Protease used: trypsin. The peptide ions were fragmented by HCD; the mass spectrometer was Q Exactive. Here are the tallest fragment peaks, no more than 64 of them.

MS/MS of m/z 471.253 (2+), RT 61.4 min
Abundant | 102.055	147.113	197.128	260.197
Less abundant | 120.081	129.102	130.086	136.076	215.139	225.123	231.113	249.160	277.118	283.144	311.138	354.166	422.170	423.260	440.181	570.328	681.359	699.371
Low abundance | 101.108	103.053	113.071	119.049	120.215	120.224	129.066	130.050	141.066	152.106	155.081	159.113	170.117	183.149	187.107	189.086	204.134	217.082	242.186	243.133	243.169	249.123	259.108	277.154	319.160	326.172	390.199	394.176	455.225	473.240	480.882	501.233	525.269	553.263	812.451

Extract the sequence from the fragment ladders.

The neutral mass calculated from the precursor m/z 471.253 and charge 2+ is 940.491 Da.

y series, C-terminal end first, starting from the mass of water plus a proton (19.018):
y1 147.113: +128.095 = K
y2 260.197: +113.084 = L/I
y3 423.260: +163.063 = Y
y4 570.328: +147.068 = F
y5 699.371: +129.043 = E
y6 812.451: +113.080 = L/I
End of the y ladder to MH+: 129.05 = E

Matched to ELEFYLK, 940.491 Da calc. The mass differences alone cannot distinguish L from I.

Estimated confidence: 0.99
Matched peaks: 101.11 K immonium, 102.06 a1, 120.08 F immonium, 129.10 y1-H2O, 130.09 y1-NH3, 136.08 Y immonium, 147.11 y1, 215.14 a2, 225.12 b2-H2O, 242.19 y2-H2O, 243.13 b2, 243.17 y2-NH3, 249.12 EF-CO internal, 259.11 EF-H2O internal, 260.20 y2, 277.12 EF internal, 277.15 y4-NH3^2, 283.14 FY-CO internal, 311.14 FY internal, 354.17 b3-H2O, 390.20 LEF internal, 422.17 EFY-H2O internal, 423.26 y3, 440.18 EFY internal, 501.23 b4-H2O, 553.26 LEFY internal, 570.33 y4, 681.36 y5-H2O, 699.37 y5, 812.45 y6